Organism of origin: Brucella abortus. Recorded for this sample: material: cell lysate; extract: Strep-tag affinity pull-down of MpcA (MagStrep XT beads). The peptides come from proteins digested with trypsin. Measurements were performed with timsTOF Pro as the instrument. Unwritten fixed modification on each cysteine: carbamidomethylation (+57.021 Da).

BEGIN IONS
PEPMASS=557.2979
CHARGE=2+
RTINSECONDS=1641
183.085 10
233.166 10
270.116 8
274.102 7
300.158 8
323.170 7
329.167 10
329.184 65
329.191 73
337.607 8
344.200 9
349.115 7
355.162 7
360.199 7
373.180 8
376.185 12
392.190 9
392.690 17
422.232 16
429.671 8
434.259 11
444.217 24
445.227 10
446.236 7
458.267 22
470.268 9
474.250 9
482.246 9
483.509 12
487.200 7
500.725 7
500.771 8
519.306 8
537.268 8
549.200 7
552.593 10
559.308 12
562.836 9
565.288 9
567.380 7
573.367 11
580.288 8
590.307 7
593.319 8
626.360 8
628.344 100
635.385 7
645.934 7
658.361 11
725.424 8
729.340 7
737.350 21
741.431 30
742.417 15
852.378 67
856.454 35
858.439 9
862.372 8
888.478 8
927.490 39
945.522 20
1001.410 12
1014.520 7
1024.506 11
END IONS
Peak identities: 274.10 -> internal-SAD; 300.16 -> internal-ADI; 329.19 -> y_3; 355.16 -> b_4-H2O; 444.22 -> y_4; 628.34 -> y_6; 741.43 -> y_7; 856.45 -> y_8; 927.49 -> y_9; 1014.52 -> y_10
Best hit: VSADIALDPGR
Posterior probability: 99%
Error: -1.2 ppm | Explained intensity: 34% | Bond coverage: 7 of 10 | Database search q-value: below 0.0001 | Taxon: Brucella abortus | Neutral mass: 1112.581 Da | Order not fixed by the main ion series: A6-L7, P9-R11